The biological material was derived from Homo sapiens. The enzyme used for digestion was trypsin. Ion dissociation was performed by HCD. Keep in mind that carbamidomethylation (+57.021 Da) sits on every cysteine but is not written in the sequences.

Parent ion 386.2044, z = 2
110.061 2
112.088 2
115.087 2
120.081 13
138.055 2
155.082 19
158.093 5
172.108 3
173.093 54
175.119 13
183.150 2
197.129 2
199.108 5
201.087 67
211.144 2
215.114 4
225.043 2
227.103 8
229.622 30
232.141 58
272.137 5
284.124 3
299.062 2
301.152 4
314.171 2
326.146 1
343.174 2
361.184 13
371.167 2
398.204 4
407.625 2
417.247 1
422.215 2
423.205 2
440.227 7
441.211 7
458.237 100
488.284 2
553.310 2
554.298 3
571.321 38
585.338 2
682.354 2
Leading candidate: AELPEGR (almost certain, 99%)
Molecular formula: C32H54N10O12
From protein: Tumor necrosis factor receptor superfamily member 8 (TNFRSF8, P28908)
Taxon: Homo sapiens
Neutral mass: 770.394 Da
Stretches of unproven order: A1-E2
Identified fragments:
y1 +R 175.119
y2 +G 232.141
y3 +E 361.184
y4 +P 458.237
y4^2+ 229.622
y5 +L 571.321
b2 +AE 201.087
b3 +L 314.171
y1-17 158.093
y2-17 215.114
y3-18 343.174
y4-18 440.227
y4-17 441.211
y5-18 553.310
y5-17 554.298
y6-18 682.354
a2 173.093
int LP-28 183.150
int PE-28 199.108
int LP 211.144
int PE 227.103
int PEG 284.124
immonium R-17 112.088